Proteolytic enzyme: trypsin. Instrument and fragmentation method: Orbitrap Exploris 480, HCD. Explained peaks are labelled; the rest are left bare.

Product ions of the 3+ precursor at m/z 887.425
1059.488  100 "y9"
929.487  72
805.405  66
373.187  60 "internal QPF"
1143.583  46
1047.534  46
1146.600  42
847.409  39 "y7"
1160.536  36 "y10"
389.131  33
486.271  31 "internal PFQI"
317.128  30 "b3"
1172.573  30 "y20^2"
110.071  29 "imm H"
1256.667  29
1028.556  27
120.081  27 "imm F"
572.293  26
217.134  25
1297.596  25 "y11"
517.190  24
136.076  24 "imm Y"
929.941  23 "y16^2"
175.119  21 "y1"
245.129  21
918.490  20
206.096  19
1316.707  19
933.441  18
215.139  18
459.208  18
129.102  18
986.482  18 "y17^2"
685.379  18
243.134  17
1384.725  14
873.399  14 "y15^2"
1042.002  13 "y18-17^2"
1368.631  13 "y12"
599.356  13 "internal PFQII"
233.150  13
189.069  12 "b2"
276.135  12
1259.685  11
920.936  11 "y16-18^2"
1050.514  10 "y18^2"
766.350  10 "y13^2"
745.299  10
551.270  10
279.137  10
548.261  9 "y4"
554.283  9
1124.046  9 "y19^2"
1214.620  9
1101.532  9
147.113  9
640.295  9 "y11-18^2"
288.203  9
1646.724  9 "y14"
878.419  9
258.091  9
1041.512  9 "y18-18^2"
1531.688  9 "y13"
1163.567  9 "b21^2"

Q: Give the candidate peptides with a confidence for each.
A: MGQPFQIIVDYAHTPDGLENVC[+57.0215]R
Confidence: 0.99

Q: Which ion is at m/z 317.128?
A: At m/z 317.128: b3, corresponding to the first 3 residues (MGQ), charge 1+.

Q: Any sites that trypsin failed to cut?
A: None present.

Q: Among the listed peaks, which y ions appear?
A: y1, y4, y7, y9, y10, y11, y12, y13, y14, y15, y16, y17, y18, y19 and y20.